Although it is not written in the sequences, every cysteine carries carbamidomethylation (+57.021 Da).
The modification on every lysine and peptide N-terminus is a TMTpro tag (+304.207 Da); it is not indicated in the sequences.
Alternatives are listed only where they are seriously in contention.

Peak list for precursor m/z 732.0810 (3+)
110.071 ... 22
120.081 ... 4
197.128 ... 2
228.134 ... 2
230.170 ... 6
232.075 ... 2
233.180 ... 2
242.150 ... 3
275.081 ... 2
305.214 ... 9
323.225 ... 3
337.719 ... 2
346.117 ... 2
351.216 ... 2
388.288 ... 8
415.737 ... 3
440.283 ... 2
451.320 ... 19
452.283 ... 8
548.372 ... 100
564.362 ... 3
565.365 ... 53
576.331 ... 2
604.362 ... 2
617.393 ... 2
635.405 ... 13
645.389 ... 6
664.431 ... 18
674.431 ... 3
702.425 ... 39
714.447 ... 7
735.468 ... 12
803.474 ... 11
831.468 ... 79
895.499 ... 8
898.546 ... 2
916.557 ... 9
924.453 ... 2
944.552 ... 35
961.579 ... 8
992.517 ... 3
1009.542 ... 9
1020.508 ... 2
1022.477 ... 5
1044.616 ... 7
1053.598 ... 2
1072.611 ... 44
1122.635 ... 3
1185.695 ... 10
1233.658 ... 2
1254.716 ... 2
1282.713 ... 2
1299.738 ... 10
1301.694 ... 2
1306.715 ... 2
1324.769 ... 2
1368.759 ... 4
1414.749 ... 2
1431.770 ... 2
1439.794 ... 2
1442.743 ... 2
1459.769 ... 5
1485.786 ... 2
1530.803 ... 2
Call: FLHEIQLNCAVNK, probability 0.99
PTMs: only the fixed ones
Formula: C86[13C]14H162N22[15N]4O26S
Mass error: -0.6 ppm
Explained intensity: 68%
Cleavages seen: 11 of 12
Protein match: Rho GTPase activating protein 25 (Arhgap25, A0A8I6A5M6)
Residues: 297-309
Precursor neutral mass: 2193.221 Da
Residues the ladder does not order: V11-N12
Labelled peaks: 451.320 y1 | 664.431 y3 | 735.468 y4 | 895.499 y5 | 1009.542 y6 | 1122.635 y7 | 452.283 b1 | 565.365 b2 | 702.425 b3 | 831.468 b4 | 944.552 b5 | 1072.611 b6 | 1185.695 b7 | 1299.738 b8 | 1459.769 b9 | 1530.803 b10 | 992.517 y6-NH3 | 1233.658 y8-NH3 | 1282.713 b8-NH3 | 1442.743 b9-NH3 | 674.431 a3 | 803.474 a4 | 916.557 a5 | 1044.616 a6 | 1431.770 a9 | 228.134 int. LN | 232.075 int. CA | 242.150 int. IQ | 275.081 int. NC | 346.117 int. NCA | 110.071 imm(H) | 120.081 imm(F) | 305.214 whole tag

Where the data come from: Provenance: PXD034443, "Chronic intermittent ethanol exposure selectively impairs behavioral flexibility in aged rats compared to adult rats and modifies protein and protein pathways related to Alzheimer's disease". This sample is of Rattus norvegicus origin. The sample: material: hippocampus; time: young adult (8 weeks old at start); tmt mix: ethanol gavage and water gavage rats; fraction: 14. The protease here was trypsin. Source instrument: Q Exactive HF.